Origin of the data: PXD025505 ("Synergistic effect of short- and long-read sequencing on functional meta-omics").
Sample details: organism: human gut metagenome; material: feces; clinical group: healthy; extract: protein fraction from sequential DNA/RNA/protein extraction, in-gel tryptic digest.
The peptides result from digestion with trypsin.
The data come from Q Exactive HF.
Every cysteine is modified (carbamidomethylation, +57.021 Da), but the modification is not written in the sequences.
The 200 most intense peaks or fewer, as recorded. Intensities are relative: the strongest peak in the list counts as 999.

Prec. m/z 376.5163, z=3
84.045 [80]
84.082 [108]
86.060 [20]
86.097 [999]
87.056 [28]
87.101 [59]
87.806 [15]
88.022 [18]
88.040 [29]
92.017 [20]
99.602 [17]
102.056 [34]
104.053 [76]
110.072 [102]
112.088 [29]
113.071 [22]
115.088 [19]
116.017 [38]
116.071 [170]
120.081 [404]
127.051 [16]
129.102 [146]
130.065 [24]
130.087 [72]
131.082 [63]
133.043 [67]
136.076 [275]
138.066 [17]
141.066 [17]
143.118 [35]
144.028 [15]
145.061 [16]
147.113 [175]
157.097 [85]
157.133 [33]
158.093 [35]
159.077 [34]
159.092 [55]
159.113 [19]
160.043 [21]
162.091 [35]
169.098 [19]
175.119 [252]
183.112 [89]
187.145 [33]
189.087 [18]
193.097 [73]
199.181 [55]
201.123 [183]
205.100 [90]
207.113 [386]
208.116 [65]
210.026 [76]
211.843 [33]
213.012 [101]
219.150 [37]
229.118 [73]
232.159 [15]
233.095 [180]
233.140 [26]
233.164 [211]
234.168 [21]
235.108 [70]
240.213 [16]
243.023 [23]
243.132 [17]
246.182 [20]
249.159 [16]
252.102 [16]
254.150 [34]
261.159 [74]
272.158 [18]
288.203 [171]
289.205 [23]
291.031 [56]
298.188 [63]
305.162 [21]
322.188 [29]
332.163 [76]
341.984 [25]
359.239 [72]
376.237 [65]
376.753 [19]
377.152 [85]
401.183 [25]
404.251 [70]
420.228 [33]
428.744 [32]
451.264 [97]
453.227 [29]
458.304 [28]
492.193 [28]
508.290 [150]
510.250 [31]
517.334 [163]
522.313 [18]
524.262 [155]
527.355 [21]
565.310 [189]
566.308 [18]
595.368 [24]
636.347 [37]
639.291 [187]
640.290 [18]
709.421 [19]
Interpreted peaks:
  175.119 y1+ +R
  288.203 y2+ +I
  451.264 y3+ +Y
  508.290 y4+ +G
  565.310 y5+ +G
  636.347 y6+ +A
  233.095 b2+ +TM
  332.163 b3+ +V
  492.193 b4+ +C
  158.093 y1-NH3+
  205.100 a2+
  86.097 imm L/I
  104.053 imm M
  112.088 imm R-NH3
  133.043 imm C(cam)
  136.076 imm Y
  87.101 imm L/I M+1
  289.205 y2+ M+1
  566.308 y5+ M+1
Match: TMVCAGGYIR
Estimated probability: 0.99
Formula: C47H78N14O14S2
Theoretical neutral mass: 1126.5263 Da
Matched intensity: 36%
Bonds covered: 8 of 9
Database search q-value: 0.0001